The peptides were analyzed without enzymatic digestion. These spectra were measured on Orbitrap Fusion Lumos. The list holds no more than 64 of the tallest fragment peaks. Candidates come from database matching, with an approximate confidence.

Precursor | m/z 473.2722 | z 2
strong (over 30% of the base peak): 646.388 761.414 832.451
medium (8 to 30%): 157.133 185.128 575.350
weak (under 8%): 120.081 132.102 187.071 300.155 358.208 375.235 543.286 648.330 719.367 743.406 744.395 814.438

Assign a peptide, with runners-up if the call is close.
IADATVRSL - 99%

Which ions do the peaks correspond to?
y1 (132.102) | a2 (157.133) | b2 (185.128) | internal AD (187.071) | b3 (300.155) | y3-NH3 (358.208) | y3 (375.235) | y5 (575.350) | y6 (646.388) | y7-H2O (743.406) | y7-NH3 (744.395) | y7 (761.414) | b8 (814.438) | y8 (832.451)

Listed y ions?
y1, y3, y5, y6, y7 and y8.

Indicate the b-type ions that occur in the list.
b2, b3 and b8.